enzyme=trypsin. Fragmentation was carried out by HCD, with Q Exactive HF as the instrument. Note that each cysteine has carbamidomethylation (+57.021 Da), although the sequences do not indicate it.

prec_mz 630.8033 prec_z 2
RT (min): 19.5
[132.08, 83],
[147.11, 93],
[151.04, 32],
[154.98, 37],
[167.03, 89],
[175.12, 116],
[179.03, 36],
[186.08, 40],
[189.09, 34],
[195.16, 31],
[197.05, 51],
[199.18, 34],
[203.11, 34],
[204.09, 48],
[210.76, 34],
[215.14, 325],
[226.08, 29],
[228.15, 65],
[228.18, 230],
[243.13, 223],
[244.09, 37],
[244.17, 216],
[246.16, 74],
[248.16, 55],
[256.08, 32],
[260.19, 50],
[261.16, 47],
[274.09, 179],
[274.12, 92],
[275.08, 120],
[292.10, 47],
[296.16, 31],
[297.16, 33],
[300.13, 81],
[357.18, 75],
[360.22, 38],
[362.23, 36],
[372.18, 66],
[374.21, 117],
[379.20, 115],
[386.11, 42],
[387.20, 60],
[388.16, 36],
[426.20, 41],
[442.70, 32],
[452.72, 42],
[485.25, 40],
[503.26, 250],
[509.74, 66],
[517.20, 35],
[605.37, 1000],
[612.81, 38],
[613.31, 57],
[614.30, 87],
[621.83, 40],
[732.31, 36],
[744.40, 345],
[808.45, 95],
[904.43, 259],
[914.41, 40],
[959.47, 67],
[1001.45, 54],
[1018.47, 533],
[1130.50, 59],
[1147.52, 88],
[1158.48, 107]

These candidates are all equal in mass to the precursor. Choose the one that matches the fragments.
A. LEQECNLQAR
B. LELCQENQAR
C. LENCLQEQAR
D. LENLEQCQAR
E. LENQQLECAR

C = LENCLQEQAR. Count the b and y ions that match: 7 for A, 7 for B, 13 for C, 10 for D and 9 for E.

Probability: 0.99
Assignments: 1018.47 is y8, 744.40 is y6, 215.14 is a2, 904.43 is y7, 503.26 is y4, 243.13 is b2, 275.08 is int. NC, 374.21 is y3, 175.12 is y1, 274.12 is int. CL, 1147.52 is y9, 614.30 is y5-NH3, 357.18 is b3, 246.16 is y2, 509.74 is y8++, 228.15 is y2-H2O, 1130.50 is y9-NH3, 613.31 is y5-H2O, 1001.45 is y8-NH3, 452.72 is y7++, 485.25 is y4-H2O, 244.09 is int. EN, 388.16 is int. NCL, 517.20 is b4, 226.08 is int. EN-H2O